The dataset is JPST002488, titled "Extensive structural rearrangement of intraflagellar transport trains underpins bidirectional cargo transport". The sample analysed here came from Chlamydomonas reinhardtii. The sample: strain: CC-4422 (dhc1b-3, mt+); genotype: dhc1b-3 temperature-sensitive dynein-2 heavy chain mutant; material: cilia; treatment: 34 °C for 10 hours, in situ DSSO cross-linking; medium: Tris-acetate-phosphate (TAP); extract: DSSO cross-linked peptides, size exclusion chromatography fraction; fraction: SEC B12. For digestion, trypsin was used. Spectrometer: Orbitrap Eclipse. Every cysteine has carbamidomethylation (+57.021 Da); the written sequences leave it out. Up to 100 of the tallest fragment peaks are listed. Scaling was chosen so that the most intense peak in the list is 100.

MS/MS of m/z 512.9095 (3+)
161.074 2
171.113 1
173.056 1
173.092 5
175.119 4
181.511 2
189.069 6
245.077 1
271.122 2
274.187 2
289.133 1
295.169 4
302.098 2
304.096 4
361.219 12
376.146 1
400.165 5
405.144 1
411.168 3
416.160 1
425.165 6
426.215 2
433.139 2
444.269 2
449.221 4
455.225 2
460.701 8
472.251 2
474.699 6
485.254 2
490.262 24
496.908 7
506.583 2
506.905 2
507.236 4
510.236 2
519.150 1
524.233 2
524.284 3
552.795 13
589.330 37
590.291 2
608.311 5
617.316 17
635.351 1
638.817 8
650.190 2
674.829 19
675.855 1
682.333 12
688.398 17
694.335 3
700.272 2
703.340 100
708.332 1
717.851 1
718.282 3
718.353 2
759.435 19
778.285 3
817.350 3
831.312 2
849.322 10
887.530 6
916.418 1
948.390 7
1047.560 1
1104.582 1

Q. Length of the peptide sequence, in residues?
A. Residues: 14.

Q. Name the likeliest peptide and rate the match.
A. MGDEGCKAVVESVR (very high, 99%)

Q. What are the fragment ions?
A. y13^2 (703.340) | y5 (589.330) | y4 (490.262) | y12^2 (674.829) | y7 (759.435) | y11^2 (617.316) | y6 (688.398) | y10^2 (552.795) | y3 (361.219) | b8 (849.322) | b9 (948.390) | b2 (189.069) | y8 (887.530) | b9^2 (474.699) | b8^2 (425.165) | y11-H2O^2 (608.311) | y1 (175.119) | b3 (304.096) | y5^2 (295.169) | p-NH3^3 (507.236) | y13-H2O^2 (694.335) | b7 (778.285) | y9^2 (524.284) | a2 (161.074) | y8^2 (444.269) | b6 (650.190) | b10^2 (524.233) | b8-H2O (831.312) | b4 (433.139) | int GDE (302.098) | p-H2O^3 (506.905) | y4-H2O (472.251) | y2 (274.187) | y9 (1047.560) | int GD (173.056) | int CK (289.133) | y10 (1104.582) | int DE (245.077) | b8-H2O^2 (416.160) | int AV (171.113) | a4 (405.144)

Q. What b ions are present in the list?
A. b2, b3, b4, b6, b7, b8, b9 and b10.

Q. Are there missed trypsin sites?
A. Missed cleavages: 1; C-terminal to K7.

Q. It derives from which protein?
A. Dynein regulatory complex subunit 5 (DRC5, A8HMZ4), residues 279 to 292; it is shared, with other genes numbering 1.